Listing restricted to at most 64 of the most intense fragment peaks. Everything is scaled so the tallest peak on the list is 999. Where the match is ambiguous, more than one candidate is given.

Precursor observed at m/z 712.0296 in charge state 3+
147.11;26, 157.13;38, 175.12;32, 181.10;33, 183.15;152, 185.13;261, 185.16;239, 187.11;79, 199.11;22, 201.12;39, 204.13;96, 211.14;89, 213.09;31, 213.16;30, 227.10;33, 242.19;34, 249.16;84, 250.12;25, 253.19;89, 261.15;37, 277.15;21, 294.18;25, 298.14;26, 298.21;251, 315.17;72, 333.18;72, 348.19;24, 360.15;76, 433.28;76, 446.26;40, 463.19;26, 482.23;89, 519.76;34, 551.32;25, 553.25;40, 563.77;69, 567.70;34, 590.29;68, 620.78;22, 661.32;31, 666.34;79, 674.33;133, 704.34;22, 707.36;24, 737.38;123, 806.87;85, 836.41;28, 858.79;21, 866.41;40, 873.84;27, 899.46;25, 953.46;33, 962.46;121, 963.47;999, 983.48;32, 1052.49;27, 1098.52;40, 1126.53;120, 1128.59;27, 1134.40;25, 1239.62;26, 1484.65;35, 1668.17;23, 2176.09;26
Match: LPPTLKEQEDFENFLEGK - 99%
Modifications: none; Molecular formula: C97H148N22O32; Calculated mass: 2133.0630 Da; Precursor error: +1.9 ppm; Share of listed intensity explained: 24%; Protein match: Uncharacterized protein MRP8 (MRP8, P35719); Protein positions: 154-171; Taxon: Saccharomyces cerevisiae; Precursor neutral mass: 2133.067 Da; Order taken from the database: P3-L5, E7-E9, N13-F14
Marked peaks: y1 +K = 147.11, y2 +G = 204.13, y3 +E = 333.18, y4 +L = 446.26, y6 +NF = 707.36, y7 +E = 836.41, y8 +F = 983.48, y9 +D = 1098.52, y12 +EQE = 1484.65, y13^2+ +K = 806.87, y16^2+ +PTL = 962.46, y17^3+ +P = 674.33, b2 +LP = 211.14, y2-17 = 187.11, y3-18 = 315.17, y16-18^2+ = 953.46, a2 = 183.15

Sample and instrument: Sample organism: Saccharomyces cerevisiae. Sample details: strain: S288c (ATCC 204508); material: tryptic digest of whole cells with spiked-in protein digests; spike-in mixture: sample 1. enzyme=trypsin. Spectra from Q Exactive, fragmentation method HCD.